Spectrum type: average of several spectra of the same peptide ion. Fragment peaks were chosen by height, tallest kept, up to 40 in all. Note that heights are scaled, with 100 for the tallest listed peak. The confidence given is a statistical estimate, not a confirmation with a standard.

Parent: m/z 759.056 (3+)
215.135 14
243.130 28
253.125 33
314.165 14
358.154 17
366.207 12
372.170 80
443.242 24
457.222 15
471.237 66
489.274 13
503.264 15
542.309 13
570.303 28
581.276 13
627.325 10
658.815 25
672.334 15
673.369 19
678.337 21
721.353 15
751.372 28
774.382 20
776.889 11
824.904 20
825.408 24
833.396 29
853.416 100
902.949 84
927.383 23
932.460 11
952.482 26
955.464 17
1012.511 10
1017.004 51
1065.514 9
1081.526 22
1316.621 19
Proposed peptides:
1. IEEVVGFGKPTADVC[Carbamidomethyl]GIHIPH (confident)
Modified residues: carbamidomethylation on C15; Elemental formula: C102H159N27O30S; Share of listed intensity explained: 89%; Order taken from the database: G8-K9, P10-D13, G16-I17, P20-H21
Fragment annotation: [(215.135, "a2"), (243.130, "b2"), (253.125, "y2"), (358.154, "internal EEV"), (366.207, "y3"), (372.170, "b3"), (443.242, "a4"), (457.222, "internal EEVV"), (471.237, "b4"), (503.264, "y4"), (542.309, "a5"), (570.303, "b5"), (627.325, "b6"), (658.815, "y12^2+"), (672.334, "b13^2+"), (673.369, "y6"), (678.337, "y19^3+"), (721.353, "y20^3+"), (751.372, "y14^2+"), (824.904, "y15^2+"), (825.408, "y15^2+ isotope"), (833.396, "y7"), (853.416, "y16^2+"), (902.949, "y17^2+"), (932.460, "y8"), (952.482, "y18^2+"), (955.464, "b18^2+"), (1017.004, "y19^2+"), (1081.526, "y20^2+"), (1316.621, "y12")]

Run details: Taxonomy: Zea mays. Ions fragmented via CID.